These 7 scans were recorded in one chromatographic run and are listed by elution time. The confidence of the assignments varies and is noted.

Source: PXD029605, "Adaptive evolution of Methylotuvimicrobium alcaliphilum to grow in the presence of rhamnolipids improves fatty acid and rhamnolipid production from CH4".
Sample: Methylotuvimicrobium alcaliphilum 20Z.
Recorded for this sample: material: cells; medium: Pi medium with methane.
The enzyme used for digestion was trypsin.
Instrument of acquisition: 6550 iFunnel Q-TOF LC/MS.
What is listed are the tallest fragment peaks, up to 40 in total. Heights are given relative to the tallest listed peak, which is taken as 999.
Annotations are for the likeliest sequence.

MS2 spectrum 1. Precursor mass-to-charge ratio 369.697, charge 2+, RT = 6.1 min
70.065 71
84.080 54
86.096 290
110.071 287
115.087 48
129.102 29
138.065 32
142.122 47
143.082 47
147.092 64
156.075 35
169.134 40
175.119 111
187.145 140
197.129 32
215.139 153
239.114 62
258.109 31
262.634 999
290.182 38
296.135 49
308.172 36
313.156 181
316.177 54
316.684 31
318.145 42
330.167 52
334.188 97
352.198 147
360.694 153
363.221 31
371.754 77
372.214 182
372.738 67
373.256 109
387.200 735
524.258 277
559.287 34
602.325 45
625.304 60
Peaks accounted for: none made
Best hit: no peptide assigned

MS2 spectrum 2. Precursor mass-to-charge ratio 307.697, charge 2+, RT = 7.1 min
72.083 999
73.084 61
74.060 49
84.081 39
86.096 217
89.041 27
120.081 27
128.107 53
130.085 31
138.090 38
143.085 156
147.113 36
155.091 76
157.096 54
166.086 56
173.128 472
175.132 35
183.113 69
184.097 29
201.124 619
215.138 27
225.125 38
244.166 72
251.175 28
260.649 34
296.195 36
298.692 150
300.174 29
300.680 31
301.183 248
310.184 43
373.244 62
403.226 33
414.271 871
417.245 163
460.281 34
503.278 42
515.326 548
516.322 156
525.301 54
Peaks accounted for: none made
Best hit: unassigned

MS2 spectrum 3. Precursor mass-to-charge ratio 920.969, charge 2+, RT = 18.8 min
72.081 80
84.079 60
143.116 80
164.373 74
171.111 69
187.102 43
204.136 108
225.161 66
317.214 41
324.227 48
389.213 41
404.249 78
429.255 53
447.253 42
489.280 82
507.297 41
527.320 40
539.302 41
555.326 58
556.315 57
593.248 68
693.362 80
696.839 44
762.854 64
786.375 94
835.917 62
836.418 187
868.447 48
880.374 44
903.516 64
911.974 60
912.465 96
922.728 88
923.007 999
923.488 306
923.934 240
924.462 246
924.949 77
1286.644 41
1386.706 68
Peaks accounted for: 204.136 (y2 +GK), 317.214 (y3 +L), 404.249 (y4 +S), 1286.644 (y12), 693.362 (y13^2+ +V), 786.375 (y15^2+ +GE), 835.917 (y16^2+ +V), 171.111 (b2 +AV), 762.854 (b15^2+), 143.116 (a2), 911.974 (precursor-H2O^2+), 912.465 (precursor-NH3^2+), 72.081 (immonium V), 84.079 (immonium K-NH3)
Best hit: AVVGEVSNSEHNLTSLGK
Conf.: high, 90%
Other candidates: -
Modifications: none
Elemental formula: C77H129N23O29
Calculated mass: 1839.9327 Da
Intensity explained: 24%
Species: Methylotuvimicrobium alcaliphilum

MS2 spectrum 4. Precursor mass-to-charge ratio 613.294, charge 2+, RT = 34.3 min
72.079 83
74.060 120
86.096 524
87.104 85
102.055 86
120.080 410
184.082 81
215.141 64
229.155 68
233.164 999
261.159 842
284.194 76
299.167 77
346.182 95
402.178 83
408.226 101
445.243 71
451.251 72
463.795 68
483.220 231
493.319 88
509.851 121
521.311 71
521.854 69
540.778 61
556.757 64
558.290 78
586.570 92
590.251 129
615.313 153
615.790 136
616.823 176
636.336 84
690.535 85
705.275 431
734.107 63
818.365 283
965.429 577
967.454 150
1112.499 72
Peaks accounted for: none made
Best hit: no peptide assigned

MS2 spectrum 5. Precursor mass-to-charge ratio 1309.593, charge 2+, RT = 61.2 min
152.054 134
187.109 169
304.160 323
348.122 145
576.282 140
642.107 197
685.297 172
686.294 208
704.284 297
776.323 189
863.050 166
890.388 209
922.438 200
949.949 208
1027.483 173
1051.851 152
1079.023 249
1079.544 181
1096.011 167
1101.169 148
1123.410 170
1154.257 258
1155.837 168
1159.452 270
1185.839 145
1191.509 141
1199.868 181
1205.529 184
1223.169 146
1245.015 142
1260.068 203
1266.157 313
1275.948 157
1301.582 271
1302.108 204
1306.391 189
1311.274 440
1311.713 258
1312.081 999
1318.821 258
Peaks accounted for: 304.160 (y2 +ER), 890.388 (y7), 922.438 (y16^2+), 348.122 (b3 +SEM), 704.284 (b7), 686.294 (b7-H2O)
Best hit: SEMDAAVAGNLGQALYHWEAAEER
Conf.: low, 60%
Other candidates: -

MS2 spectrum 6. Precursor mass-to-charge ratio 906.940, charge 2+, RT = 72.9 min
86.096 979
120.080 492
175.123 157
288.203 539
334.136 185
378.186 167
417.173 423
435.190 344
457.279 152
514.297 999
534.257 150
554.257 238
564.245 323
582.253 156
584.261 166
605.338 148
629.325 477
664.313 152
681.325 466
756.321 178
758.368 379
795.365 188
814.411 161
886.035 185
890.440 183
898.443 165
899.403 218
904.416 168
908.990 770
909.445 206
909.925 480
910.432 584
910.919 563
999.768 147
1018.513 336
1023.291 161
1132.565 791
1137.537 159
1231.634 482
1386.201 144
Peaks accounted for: 288.203 (y2 +LR), 514.297 (y4 +PE), 629.325 (y5 +D), 758.368 (y6 +E), 1018.513 (y8 +IF), 1132.565 (y9 +N), 1231.634 (y10 +V), 334.136 (b3 +ADF), 435.190 (b4 +T), 582.253 (b5 +F), 681.325 (b6 +V), 795.365 (b7 +N), 417.173 (b4-H2O), 564.245 (b5-H2O), 890.440 (b8-H2O), 554.257 (a5), 898.443 (precursor-NH3^2+), 86.096 (immonium L/I), 120.080 (immonium F)
Best hit: ADFTFVNIFEDPELR
Conf.: very high, 99%
Other candidates: -
Modifications: none
Elemental formula: C84H121N19O26
Calculated mass: 1811.8730 Da
Intensity explained: 61%
Species: Methylotuvimicrobium alcaliphilum

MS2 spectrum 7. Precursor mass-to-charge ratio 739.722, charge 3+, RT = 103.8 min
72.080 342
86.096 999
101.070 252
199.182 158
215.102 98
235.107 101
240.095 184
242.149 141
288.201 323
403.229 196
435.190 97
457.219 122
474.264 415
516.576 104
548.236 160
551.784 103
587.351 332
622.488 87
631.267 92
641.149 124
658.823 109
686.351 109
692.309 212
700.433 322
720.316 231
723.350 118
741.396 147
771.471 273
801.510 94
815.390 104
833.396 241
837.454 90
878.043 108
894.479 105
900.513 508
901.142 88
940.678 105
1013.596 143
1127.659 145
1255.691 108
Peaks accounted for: none made
Best hit: not identified
Several fragments fit a peptide of similar m/z: VDFDATAIQQNLEALLADLR, 3+, precursor 739.39. Ions: 215.102 (b2), 288.201 (y2), 403.229 (y3), 474.264 (y4), 548.236 (b5), 587.351 (y5), 700.433 (y6), 720.316 (b7), 771.471 (y7), 900.513 (y8), 1013.596 (y9)